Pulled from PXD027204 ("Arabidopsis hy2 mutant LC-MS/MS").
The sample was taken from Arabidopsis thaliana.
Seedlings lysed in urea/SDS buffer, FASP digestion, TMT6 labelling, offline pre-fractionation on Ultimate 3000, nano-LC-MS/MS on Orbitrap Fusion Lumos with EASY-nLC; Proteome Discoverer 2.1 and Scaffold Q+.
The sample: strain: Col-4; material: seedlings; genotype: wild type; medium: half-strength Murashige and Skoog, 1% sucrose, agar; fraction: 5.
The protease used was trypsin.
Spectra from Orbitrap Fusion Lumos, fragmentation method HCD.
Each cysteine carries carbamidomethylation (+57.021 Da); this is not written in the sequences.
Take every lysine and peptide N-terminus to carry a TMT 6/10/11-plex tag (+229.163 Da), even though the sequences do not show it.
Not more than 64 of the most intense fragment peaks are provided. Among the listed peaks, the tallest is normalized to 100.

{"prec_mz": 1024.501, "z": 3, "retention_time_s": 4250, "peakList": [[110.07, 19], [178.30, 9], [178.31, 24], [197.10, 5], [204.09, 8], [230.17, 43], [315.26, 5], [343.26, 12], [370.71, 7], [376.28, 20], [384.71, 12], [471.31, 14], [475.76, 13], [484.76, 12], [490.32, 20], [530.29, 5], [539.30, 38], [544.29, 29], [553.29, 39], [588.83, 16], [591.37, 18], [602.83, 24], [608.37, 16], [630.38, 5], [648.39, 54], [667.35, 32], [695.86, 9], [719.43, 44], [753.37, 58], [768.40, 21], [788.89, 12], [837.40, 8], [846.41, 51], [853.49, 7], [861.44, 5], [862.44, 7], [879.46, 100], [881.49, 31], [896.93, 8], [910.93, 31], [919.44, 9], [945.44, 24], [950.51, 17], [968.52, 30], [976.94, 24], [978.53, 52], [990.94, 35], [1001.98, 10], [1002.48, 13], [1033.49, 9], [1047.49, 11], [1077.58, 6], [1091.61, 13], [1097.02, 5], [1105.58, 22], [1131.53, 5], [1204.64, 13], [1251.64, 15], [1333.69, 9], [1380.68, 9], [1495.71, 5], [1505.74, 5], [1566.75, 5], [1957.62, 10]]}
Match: IQHCLSHVEGDADECLVCAGTNK, probability 0.99
Elemental formula: C121[13C]8H209N35[15N]2O43S3 | Matched intensity: 81% | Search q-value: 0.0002
Explained peaks: 110.07: immonium H, 230.17: whole tag, 315.26: a1, 343.26: b1, 376.28: y1, 384.71: b4²⁺, 471.31: b2, 475.76: b6-H2O²⁺, 484.76: b6²⁺, 490.32: y2, 544.29: b7-H2O²⁺, 553.29: b7²⁺, 591.37: y3, 602.83: b8²⁺, 608.37: b3, 630.38: y4-H2O, 648.39: y4, 667.35: b9²⁺, 695.86: b10²⁺, 719.43: y5, 753.37: b11²⁺, 768.40: b4, 788.89: b12²⁺, 837.40: b13-H2O²⁺, 846.41: b13²⁺, 853.49: a5, 861.44: y6-H2O, 879.46: y6, 881.49: b5, 910.93: b14²⁺, 950.51: b6-H2O, 968.52: b6, 978.53: y7, 990.94: b15²⁺, 1047.49: b16²⁺, 1077.58: a7, 1091.61: y8, 1097.02: b17²⁺, 1105.58: b7, 1204.64: b8, 1251.64: y9, 1333.69: b9, 1380.68: y10, 1495.71: y11, 1505.74: b11, 1566.75: y12